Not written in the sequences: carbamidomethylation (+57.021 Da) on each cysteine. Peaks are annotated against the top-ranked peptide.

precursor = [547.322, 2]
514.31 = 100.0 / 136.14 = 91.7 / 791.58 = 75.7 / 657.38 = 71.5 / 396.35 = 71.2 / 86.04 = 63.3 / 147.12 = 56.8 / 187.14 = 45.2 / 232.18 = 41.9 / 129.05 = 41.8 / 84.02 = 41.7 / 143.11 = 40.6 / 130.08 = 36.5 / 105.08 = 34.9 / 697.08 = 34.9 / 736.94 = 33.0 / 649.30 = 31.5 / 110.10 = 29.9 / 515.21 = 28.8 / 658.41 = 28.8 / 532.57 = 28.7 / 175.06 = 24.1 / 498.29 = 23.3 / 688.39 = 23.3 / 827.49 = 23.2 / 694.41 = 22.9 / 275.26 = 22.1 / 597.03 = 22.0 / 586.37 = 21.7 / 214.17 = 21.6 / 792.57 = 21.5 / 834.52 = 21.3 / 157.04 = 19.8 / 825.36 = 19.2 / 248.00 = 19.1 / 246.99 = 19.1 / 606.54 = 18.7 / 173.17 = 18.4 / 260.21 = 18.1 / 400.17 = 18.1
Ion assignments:
y2 260.21
y6 694.41
y7 791.58
y7(2+) 396.35
b2 175.06
b3 232.18
b5 400.17
b9 834.52
y1-H2O 129.05
b2-H2O 157.04
b3-H2O 214.17
a4 275.26
y1 or a2 147.12
Imm-L/I 86.04
Imm-H 110.10
y7 isotope 792.57
Proposed sequence: SSGAPHAILLK (99%)
PTMs: none | Calculated monoisotopic mass: 1092.6291 Da | Intensity explained: 40% | Cleavages seen: 5 of 10 | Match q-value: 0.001 | Protein: All-trans-retinol 13,14-reductase (RETSAT, Q6NUM9) | Neutral mass: 1092.629 Da | Peptide ends: one end was not made by the enzyme | Order taken from the database: H6-L9, L10-K11

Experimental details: Material from Homo sapiens was analysed. The digest was prepared with trypsin. MS/MS on Orbitrap Eclipse, fragmentation by HCD. Fragment m/z values are accurate only to about 0.5.